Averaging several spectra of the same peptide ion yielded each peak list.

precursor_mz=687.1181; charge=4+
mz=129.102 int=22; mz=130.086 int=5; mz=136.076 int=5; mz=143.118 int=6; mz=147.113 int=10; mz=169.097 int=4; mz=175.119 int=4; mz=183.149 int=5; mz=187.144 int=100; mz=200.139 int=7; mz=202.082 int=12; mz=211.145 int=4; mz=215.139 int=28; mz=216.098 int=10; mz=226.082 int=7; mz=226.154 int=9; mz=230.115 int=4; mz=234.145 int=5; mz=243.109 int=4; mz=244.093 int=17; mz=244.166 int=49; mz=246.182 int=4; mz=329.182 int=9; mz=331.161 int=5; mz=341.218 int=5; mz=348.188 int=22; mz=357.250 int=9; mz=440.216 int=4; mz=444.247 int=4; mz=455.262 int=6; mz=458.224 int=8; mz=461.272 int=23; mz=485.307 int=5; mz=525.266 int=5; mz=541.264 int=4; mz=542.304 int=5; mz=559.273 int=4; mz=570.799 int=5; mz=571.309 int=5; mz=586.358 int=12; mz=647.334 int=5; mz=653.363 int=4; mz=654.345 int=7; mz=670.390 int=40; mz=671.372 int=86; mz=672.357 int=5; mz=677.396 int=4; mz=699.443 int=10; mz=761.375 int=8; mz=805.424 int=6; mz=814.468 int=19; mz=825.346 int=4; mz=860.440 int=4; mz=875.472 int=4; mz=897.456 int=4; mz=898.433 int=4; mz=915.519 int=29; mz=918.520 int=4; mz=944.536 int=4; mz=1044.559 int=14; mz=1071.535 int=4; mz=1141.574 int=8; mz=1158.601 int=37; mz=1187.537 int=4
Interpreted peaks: 175.119 = y1 +R, 647.334 = y5, 761.375 = y6 +N, 860.440 = y7 +V, 169.097 = b2 +PA, 814.468 = b16++, 458.224 = y3-NH3, 136.076 = immonium Y
Candidate: PAKPLLLMHITQGVAGEEVNTAHYR (very likely, 90%)
Mods: none; Elemental formula: C122H197N35O35S; Monoisotopic mass: 2744.4432 Da; Matched intensity: 7%; Bonds covered: 6 of 24; Organism: Escherichia coli

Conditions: Species of origin: Escherichia coli. Frag. method: HCD.